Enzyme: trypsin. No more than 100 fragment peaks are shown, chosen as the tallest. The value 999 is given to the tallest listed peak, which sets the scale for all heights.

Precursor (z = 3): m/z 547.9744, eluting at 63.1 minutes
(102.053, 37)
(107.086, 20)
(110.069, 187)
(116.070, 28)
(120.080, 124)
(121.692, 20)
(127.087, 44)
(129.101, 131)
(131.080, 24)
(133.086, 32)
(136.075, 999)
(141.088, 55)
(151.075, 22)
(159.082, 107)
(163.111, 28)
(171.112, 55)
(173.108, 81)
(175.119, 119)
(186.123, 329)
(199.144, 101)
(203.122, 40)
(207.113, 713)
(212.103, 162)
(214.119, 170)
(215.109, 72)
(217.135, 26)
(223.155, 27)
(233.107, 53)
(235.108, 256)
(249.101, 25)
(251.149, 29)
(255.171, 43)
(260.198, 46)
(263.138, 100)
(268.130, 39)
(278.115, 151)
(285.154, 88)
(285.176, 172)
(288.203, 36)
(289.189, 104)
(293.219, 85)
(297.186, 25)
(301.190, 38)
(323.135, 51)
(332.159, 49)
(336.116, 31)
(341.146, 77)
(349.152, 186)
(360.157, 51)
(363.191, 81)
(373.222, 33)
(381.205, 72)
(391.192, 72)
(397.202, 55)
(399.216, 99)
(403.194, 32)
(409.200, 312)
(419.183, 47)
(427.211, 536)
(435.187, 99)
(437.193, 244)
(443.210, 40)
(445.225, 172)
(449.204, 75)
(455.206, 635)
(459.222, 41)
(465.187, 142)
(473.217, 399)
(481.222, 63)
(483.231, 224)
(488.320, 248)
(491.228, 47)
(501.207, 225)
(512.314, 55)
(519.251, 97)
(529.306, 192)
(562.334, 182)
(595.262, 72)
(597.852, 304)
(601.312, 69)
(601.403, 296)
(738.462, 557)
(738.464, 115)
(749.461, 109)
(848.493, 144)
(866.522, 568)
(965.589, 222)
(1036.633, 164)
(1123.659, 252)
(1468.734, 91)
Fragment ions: 175.119 is y(1) | 288.203 is y(2) | 488.320 is y(4) | 601.403 is y(5) | 738.462 is y(6) | 866.522 is y(7) | 965.589 is y(8) | 1036.633 is y(9) | 1123.659 is y(10) | 562.334 is y(10)^2 | 597.852 is y(11)^2 | 235.108 is b(2) | 349.152 is b(3) | 519.251 is b(5) | 207.113 is a(2) | 171.112 is int VA | 186.123 is int NV-CO | 214.119 is int NV | 223.155 is int HI-CO | 251.149 is int HI | 278.115 is int YN | 285.154 is int NVA | 110.069 is imm H | 136.075 is imm Y
Best hit: AYNVASAVQHILSLR
Probability: 0.99
Modifications: none; Calculated mass: 1640.8998 Da; Explained intensity: 48%; Bond coverage: 12 of 14; Precursor neutral mass: 1640.901 Da